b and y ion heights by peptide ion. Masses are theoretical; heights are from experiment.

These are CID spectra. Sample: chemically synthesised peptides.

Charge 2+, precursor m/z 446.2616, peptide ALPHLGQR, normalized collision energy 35
185.128 <2> <b2>
305.675 <2> <y5 2+>
354.201 <100> <y6 2+>
360.199 <3> <y3>
473.283 <3> <y4>
532.324 <2> <b5>
610.342 <2> <y5>
707.395 <12> <y6>

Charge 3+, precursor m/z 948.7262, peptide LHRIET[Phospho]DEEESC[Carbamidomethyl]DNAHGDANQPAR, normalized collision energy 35
343.209 <19> <y3>
407.251 <11> <b3>
471.267 <6> <y4>
483.231 <44> <y9 2+>
518.750 <8> <y10 2+>
520.335 <11> <b4>
575.771 <47> <y11 2+>
585.310 <11> <y5>
633.284 <3> <y12 2+>
649.378 <36> <b5>
656.347 <78> <y6>
666.777 <6> <b10 2+>
713.300 <14> <y13 2+>
756.816 <36> <y14 2+>
771.374 <25> <y7>
790.308 <14> <b12 2+>
821.337 <28> <y15 2+>
828.396 <100> <y8>
830.392 <8> <b6>
847.822 <58> <b13 2+>
885.858 <36> <y16 2+>
904.843 <61> <b14 2+>
940.362 <6> <b15 2+>
965.455 <44> <y9>
1007.893 <44> <y18 2+>
1008.891 <36> <b16 2+>
1036.492 <14> <y10>
1037.402 <19> <b17 2+>
1074.462 <14> <b8>
1094.916 <31> <b18 2+>
1130.434 <8> <b19 2+>
1150.535 <14> <y11>
1187.456 <6> <b20 2+>
1203.504 <14> <b9>
1219.464 <11> <y21 2+>
1251.485 <14> <b21 2+>
1332.547 <14> <b10>
1335.530 <11> <b23 2+>
1512.624 <6> <y14>
1694.636 <11> <b13>

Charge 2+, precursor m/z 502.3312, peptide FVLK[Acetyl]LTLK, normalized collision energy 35
147.113 <2> <y1>
247.144 <34> <b2>
260.197 <7> <y2>
265.670 <3> <b4 2+>
322.213 <3> <b5 2+>
360.228 <8> <b3>
361.245 <8> <y3>
372.736 <8> <b6 2+>
379.263 <30> <y6 2+>
428.797 <15> <y7 2+>
429.278 <2> <b7 2+>
474.329 <45> <y4>
530.334 <9> <b4>
643.418 <6> <b5>
644.434 <24> <y5>
744.465 <8> <b6>
757.518 <100> <y6>
856.587 <6> <y7>
857.549 <14> <b7>

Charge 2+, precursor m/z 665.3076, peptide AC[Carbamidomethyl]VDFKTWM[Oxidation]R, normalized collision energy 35
232.075 <30> <b2>
322.154 <4> <y2>
331.143 <11> <b3>
442.726 <15> <y6 2+>
446.170 <33> <b4>
500.239 <15> <y7 2+>
504.734 <4> <b8 2+>
508.234 <28> <y3>
549.774 <74> <y8 2+>
578.252 <11> <b9 2+>
593.239 <30> <b5>
609.281 <100> <y4>
629.789 <43> <y9 2+>
721.334 <11> <b6>
737.376 <50> <y5>
822.381 <22> <b7>
884.445 <93> <y6>
999.472 <67> <y7>
1008.461 <7> <b8>
1098.540 <37> <y8>
1155.496 <9> <b9>